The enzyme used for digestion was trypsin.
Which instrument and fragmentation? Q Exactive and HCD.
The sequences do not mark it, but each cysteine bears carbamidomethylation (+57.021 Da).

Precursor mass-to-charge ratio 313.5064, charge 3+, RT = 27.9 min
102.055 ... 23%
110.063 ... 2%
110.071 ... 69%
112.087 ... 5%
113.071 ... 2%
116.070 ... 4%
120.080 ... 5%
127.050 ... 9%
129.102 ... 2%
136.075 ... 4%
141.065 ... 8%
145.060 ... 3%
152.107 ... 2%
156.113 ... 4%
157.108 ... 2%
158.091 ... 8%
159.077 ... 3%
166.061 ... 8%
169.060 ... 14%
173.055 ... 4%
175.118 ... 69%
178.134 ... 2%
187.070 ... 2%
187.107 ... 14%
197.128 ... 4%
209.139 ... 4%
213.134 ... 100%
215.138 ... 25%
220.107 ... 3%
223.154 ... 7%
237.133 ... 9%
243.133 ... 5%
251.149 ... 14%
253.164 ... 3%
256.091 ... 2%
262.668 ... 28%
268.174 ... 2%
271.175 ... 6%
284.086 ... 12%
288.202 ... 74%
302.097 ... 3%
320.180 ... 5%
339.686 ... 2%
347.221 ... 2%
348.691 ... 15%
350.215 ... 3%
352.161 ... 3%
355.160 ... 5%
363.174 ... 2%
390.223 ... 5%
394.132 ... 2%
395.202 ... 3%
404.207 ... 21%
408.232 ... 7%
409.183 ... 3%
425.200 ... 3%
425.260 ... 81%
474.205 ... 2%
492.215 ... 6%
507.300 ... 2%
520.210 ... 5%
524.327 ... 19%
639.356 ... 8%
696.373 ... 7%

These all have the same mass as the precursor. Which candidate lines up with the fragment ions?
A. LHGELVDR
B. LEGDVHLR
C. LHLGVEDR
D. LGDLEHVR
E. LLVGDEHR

LEGDVHLR (B).

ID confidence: 99%
Assigned peaks:
213.134: y3++
425.260: y3
288.202: y2
110.071: imm. H
175.118: y1
262.668: y4++
215.138: a2
102.055: imm. E
404.207: y7-H2O++
524.327: y4
348.691: y6++
169.060: internal EG-H2O
251.149: internal HL
284.086: internal EGD-H2O
237.133: internal VH
639.356: y5
158.091: y1-NH3
408.232: y3-NH3
696.373: y6
223.154: internal HL-CO
271.175: y2-NH3
112.087: imm. R-NH3
320.180: y5++
243.133: b2
209.139: internal VH-CO
173.055: internal GD
302.097: internal EGD
350.215: internal VHL
145.060: internal GD-CO
409.183: internal GDVH
352.161: internal DVH
159.077: internal EG-CO
339.686: y6-H2O++
507.300: y4-NH3
157.108: y1-H2O
187.070: internal EG